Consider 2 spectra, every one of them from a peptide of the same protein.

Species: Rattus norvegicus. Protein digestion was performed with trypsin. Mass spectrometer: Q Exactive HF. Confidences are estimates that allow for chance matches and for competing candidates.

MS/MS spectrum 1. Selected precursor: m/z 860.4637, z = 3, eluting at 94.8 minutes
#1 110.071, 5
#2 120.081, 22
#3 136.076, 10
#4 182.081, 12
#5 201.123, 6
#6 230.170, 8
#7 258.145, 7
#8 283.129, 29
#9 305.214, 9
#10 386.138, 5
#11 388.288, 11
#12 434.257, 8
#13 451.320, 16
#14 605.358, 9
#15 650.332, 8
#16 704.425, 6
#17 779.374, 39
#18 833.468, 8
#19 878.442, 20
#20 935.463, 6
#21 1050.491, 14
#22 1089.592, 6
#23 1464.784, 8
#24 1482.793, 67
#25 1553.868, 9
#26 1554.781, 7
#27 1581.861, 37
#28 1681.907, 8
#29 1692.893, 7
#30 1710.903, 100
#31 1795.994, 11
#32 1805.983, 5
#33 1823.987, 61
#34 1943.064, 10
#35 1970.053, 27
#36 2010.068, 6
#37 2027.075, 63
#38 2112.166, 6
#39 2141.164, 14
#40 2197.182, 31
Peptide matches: {"(+304.21)-ESEEVGDK(+304.21)VELFGLGVTY": "confident"}
Fragment ions: 182.081 = y1 | 283.129 = y2 | 434.257 = b1 | 650.332 = b3 | 779.374 = b4 | 878.442 = b5 | 935.463 = b6 | 1050.491 = b7 | 1482.793 = b8 | 1581.861 = b9 | 1710.903 = b10 | 1823.987 = b11 | 2141.164 = b14 | 1464.784 = b8-H2O | 1692.893 = b10-H2O | 1805.983 = b11-H2O | 2010.068 = b13-H2O | 1553.868 = a9 | 1795.994 = a11 | 201.123 = int. VT | 258.145 = int. GVT | 605.358 = int. GDK(+304.21) | 704.425 = int. VGDK(+304.21) | 120.081 = immonium F | 136.076 = immonium Y | 305.214 = whole tag

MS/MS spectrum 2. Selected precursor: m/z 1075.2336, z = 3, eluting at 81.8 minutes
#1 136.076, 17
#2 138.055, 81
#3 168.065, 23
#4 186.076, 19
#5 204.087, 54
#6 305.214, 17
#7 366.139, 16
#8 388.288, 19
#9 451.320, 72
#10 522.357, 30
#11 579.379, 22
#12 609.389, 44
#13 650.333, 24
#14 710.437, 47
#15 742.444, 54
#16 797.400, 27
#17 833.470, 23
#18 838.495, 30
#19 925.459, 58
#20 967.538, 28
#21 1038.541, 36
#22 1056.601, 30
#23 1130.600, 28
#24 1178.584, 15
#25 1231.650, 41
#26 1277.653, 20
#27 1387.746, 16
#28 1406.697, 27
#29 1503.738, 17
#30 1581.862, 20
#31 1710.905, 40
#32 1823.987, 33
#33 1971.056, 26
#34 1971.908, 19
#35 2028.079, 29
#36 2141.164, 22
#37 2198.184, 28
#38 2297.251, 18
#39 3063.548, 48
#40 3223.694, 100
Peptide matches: {"ESEEVGDK(+304.21)VELFGLGVTYEQTSAK(+304.21)": "confident"}
Fragment ions: 451.320 = y1 | 522.357 = y2 | 609.389 = y3 | 710.437 = y4 | 838.495 = y5 | 967.538 = y6 | 1130.600 = y7 | 1231.650 = y8 | 1387.746 = y10 | 1178.584 = b8 | 1277.653 = b9 | 1406.697 = b10 | 1038.541 = b17-H2O(2+) | 3223.694 = precursor | 136.076 = immonium Y | 305.214 = whole tag

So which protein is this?
Microtubule-associated protein 2 (Map2, P15146).